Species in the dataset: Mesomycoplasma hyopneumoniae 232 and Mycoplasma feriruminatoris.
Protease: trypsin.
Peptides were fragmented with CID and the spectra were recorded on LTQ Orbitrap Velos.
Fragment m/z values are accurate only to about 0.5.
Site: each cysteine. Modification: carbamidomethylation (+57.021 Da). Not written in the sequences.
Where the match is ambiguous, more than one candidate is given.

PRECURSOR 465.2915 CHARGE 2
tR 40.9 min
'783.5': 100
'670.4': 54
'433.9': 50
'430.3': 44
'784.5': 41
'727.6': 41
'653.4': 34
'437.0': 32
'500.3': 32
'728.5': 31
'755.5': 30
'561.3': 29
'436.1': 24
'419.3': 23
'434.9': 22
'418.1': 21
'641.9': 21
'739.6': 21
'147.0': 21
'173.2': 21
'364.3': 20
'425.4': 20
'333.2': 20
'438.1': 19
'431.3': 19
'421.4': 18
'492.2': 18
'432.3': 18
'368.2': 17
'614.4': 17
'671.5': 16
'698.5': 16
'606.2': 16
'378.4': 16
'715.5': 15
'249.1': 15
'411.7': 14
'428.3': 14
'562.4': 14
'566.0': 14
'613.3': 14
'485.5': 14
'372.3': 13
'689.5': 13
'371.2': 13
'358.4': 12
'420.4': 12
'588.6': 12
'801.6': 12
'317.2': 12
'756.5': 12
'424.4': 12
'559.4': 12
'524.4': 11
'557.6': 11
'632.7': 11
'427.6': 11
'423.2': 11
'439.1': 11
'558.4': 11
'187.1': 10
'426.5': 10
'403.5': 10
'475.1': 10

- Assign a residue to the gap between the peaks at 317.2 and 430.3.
  Gap: 113.1 | Match: leucine or isoleucine (L/I) | Residue mass: 113.1

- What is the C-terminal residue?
  Residue: lysine (K).

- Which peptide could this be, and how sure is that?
  TIRELGLK - 0.98

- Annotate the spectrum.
  m/z 147.0: y1
m/z 317.2: y3
m/z 430.3: y4
m/z 559.4: y5
m/z 715.5: y6
m/z 358.4: y6++
m/z 371.2: b3
m/z 500.3: b4
m/z 613.3: b5
m/z 670.4: b6
m/z 783.5: b7
m/z 653.4: b6-NH3
m/z 187.1: a2
m/z 671.5: b6 isotope
m/z 784.5: b7 isotope

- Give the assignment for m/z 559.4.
  The peak at m/z 559.4 is assigned to y5, which represents the last 5 residues (ELGLK), charge 1+.

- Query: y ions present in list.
  y1, y3, y4, y5 and y6.

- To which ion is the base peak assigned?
  At m/z 783.5: b7, corresponding to the first 7 residues (TIRELGL), charge 1+.